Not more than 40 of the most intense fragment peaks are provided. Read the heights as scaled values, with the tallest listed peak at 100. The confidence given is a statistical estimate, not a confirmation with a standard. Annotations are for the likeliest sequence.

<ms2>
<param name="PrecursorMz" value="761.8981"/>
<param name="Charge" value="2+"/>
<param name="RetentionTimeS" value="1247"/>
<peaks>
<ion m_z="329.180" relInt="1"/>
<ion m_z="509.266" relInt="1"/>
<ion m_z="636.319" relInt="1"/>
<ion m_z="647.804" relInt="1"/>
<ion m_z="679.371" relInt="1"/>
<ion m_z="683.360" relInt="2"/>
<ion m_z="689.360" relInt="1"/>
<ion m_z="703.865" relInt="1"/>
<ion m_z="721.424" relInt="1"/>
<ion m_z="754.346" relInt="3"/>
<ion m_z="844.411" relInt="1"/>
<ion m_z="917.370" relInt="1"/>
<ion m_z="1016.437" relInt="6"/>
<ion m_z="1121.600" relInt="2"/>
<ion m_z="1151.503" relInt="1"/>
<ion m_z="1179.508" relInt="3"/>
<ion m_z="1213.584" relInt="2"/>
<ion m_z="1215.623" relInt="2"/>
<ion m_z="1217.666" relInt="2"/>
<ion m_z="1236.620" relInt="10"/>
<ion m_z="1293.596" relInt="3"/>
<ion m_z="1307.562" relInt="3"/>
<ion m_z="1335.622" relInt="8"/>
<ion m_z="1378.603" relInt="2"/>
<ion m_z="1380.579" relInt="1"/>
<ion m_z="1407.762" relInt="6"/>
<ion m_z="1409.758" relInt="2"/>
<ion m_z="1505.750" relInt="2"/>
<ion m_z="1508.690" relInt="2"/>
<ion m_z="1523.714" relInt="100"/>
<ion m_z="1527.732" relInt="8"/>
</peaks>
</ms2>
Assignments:
679.37	y6+
1407.76	y13+
844.41	b8+
Call: DRETAASLLQAGYK - 0.45

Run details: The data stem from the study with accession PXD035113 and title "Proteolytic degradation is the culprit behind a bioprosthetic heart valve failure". The sample derives from Homo sapiens. The study asks which factors drive structural valve deterioration of bioprosthetic heart valves fixed with ethylene glycol diglycidyl ether (EGDE) instead of glutaraldehyde. Proteomes of EGDE-treated bioprosthetic valves explanted because of structural valve deterioration were compared with native aortic valves excised for calcific aortic valve disease. The peptides come from proteins digested with trypsin. The data come from maXis.